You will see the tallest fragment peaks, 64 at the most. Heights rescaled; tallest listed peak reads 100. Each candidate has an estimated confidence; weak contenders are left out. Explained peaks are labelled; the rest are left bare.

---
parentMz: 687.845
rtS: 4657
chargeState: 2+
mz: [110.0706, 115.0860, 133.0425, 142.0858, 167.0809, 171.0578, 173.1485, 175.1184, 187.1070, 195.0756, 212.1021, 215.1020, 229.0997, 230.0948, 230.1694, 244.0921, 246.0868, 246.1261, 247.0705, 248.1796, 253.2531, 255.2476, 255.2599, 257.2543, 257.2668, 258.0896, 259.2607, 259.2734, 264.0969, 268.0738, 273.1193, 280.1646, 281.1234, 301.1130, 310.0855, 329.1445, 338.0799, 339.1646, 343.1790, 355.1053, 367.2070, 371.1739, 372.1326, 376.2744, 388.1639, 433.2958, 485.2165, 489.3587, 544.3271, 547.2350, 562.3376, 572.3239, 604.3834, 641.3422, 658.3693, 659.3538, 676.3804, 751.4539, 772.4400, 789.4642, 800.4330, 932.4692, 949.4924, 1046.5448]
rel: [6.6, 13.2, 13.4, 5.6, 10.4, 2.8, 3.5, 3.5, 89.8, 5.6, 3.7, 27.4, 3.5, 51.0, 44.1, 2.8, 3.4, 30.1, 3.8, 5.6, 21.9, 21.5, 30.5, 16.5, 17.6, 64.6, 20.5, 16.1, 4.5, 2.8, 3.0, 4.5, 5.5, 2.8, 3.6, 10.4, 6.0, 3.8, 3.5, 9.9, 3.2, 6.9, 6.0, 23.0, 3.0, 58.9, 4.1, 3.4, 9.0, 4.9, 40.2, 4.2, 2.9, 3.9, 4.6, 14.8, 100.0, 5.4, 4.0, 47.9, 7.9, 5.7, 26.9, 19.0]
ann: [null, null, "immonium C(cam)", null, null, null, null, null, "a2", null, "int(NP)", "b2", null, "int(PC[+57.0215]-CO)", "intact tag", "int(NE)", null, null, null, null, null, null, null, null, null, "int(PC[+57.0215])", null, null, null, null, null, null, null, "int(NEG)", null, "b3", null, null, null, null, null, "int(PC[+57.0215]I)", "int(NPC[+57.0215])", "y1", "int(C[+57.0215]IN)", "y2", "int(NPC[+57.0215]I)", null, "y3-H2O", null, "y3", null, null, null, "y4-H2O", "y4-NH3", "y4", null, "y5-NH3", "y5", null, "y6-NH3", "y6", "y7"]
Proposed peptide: DVNPC[+57.0215]INEGK[+229.1629] (high)
Mods: carbamidomethylation on C5 and a TMT 6/10/11-plex tag on K10
Chemical formula: C54[13C]4H96N15[15N]O20S
Calculated monoisotopic mass: 1373.6812 Da
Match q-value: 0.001
Species: Mytilus galloprovincialis
Stretches of unproven order: D1-V2

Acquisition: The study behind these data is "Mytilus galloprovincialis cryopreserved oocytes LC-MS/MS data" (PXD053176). Sample organism: Mytilus galloprovincialis. Recorded for this sample: material: oocytes; multiplexed conditions: seawater control, DMSO 1.5 M, ethylene glycol 1.5 M, each cryoprotectant with flash freezing or monitored slow freezing; fraction: 1. The digesting enzyme was trypsin. The mass spectrometer was LTQ Orbitrap Elite.